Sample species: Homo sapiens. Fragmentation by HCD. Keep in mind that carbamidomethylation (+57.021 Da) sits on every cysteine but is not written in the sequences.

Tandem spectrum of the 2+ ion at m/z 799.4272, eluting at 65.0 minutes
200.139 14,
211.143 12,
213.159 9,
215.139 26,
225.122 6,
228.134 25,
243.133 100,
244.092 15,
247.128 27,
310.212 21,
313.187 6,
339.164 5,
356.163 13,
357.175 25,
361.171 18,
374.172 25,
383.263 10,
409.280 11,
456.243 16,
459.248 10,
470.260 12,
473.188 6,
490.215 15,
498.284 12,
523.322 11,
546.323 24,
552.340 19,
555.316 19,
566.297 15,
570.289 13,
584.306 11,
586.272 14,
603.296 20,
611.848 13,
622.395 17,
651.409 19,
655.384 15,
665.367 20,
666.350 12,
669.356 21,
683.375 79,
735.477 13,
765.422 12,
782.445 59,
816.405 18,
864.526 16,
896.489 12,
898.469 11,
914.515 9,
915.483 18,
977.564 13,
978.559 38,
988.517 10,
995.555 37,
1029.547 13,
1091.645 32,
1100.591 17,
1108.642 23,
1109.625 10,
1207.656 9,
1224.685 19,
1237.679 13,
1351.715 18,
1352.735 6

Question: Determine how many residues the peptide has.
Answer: Peptide length = 14 residues.

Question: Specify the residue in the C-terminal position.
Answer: Aspartate, written D.

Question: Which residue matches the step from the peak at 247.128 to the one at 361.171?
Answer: The peaks are 114.043 apart, matching asparagine (N) with residue mass 114.043.

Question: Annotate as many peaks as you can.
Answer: [(200.139, "int(NL-CO)"), (211.143, "int(PL)"), (215.139, "a2"), (225.122, "b2-H2O"), (228.134, "int(NL)"), (243.133, "b2"), (244.092, "int(EN)"), (247.128, "y2"), (310.212, "int(PLV)"), (313.187, "int(VVN)"), (339.164, "int(LEN-H2O)"), (356.163, "b3-H2O"), (357.175, "int(LEN)"), (361.171, "y3"), (374.172, "b3"), (409.280, "int(PLVV)"), (456.243, "int(NVLE)"), (470.260, "int(LENL)"), (473.188, "y4-NH3"), (490.215, "y4"), (523.322, "int(PLVVN)"), (566.297, "b5-H2O"), (584.306, "b5"), (586.272, "y5-NH3"), (603.296, "y5"), (655.384, "a6"), (665.367, "b6-H2O"), (683.375, "b6"), (782.445, "b7"), (816.405, "y7"), (896.489, "b8"), (915.483, "y8"), (995.555, "b9"), (1108.642, "b10"), (1109.625, "y10-H2O"), (1207.656, "y11-NH3"), (1224.685, "y11"), (1237.679, "b11"), (1351.715, "b12")]

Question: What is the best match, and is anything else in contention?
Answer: ELMPLVVNVLENLD, 0.99
Looks chimeric with: VLVALADGTLAIFHR, 2+, precursor 798.46. Ions: b2 213.159, b4 383.263, y3 459.248, y8 914.515, y9 1029.547